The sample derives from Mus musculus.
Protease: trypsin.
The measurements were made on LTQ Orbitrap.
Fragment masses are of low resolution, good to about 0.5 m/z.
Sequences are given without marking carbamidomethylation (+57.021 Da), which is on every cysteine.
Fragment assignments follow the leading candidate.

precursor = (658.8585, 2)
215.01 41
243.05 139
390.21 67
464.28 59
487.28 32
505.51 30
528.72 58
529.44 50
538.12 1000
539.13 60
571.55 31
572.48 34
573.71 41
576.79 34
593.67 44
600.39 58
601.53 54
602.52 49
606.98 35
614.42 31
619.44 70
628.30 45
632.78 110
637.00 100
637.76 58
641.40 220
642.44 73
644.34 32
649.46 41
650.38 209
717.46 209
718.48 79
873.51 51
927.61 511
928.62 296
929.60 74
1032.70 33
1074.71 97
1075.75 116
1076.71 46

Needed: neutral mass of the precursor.
The expression (m/z − 1.00728) × 2 evaluates to 1315.702 Da.

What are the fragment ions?
y4 = 505.51; y6 +PD = 717.46; y8 +PL = 927.61; y8²⁺ = 464.28; y9 +F = 1074.71; y9²⁺ = 538.12; b2 +IE = 243.05; b3 +F = 390.21; b4 +P = 487.28; b5 +L = 600.39; a5 = 572.48; y6 isotope = 718.48; y8 isotope = 928.62

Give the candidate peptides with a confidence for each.
1. IEFPLPDEKTK, confident

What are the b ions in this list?
b2, b3, b4 and b5.

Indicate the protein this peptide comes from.
26S proteasome regulatory subunit 4 (Psmc1, P62192), residues 351 to 361.

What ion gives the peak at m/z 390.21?
The ion at m/z 390.21 is b3, corresponding to the first 3 residues (IEF), charge 1+.

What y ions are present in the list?
y4, y6, y8 and y9.